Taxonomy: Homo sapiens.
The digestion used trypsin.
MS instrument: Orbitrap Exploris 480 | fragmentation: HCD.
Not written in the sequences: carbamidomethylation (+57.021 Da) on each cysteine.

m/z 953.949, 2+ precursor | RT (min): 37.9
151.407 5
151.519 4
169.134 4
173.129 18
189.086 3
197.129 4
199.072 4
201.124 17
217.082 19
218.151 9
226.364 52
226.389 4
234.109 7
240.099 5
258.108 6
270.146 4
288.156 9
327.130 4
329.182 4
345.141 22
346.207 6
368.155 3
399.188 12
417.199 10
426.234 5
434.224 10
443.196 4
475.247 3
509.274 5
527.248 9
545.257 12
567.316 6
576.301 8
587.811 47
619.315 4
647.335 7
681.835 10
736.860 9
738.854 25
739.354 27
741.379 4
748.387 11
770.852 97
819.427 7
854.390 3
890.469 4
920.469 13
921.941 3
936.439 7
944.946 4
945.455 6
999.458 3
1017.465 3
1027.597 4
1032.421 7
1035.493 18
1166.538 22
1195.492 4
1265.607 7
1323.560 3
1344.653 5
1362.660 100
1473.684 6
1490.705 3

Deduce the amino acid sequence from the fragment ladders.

Neutral precursor mass: 1905.883 Da, from m/z 953.949 at charge 2+.

y ladder, read from the C-terminal end, beginning with water plus a proton (19.018):
y2 218.151: +199.133 = a gap that may be A + K (this step gives no order)
y3 346.207: +128.056 = Q
y4 475.247: +129.040 = E
y5 576.301: +101.054 = T
y6 647.335: +71.034 = A
y7 748.387: +101.052 = T
y8 819.427: +71.040 = A
y9 920.469: +101.042 = T
y10 1035.493: +115.024 = D
y11 1166.538: +131.045 = M
y12 1265.607: +99.069 = V
y13 1362.660: +97.053 = P
y14 1490.705: +128.045 = Q
Remainder from the last y ion to MH+: 416.19 = residues not identified by this step

Starting from a proton (1.007), the b series reads from the N-terminus:
b2 201.124: +200.117 = a gap that may be L/I + S, or T + V (this step gives no order)
b3 288.156: +87.032 = S
b4 417.199: +129.043 = E
b5 545.257: +128.058 = Q
b7 741.379: +196.122 = a gap that may be P + V (this step gives no order)

Together the steps give [gap 200.117]SEQPVMDTATATEQ[gap 199.133], with each open stretch written as its mass.

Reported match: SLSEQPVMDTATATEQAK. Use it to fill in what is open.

SL weighs 200.116, for the gap of 200.117.
AK weighs 199.132, for the gap of 199.133.
Peptide mass: 1905.899 Da (calculated).

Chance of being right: 90%
Identified fragments:
169.134	PV-CO internal
173.129	a2
189.086	SE-CO internal
197.129	PV internal
199.072	SE-H2O internal
201.124	b2
217.082	SE internal
218.151	y2
240.099	EQ-H2O internal
258.108	EQ internal
270.146	b3-H2O
288.156	b3
327.130	SEQ-H2O internal
329.182	y3-NH3
345.141	SEQ internal
346.207	y3
399.188	b4-H2O
417.199	b4
443.196	PVMD internal
475.247	y4
527.248	b5-H2O
545.257	b5
576.301	y5
647.335	y6
681.835	y13²⁺
736.860	y14-H2O²⁺
741.379	b7
748.387	y7
819.427	y8
920.469	y9
944.946	precursor-H2O²⁺
945.455	precursor-NH3²⁺
1035.493	y10
1166.538	y11
1265.607	y12
1344.653	y13-H2O
1362.660	y13
1473.684	y14-NH3
1490.705	y14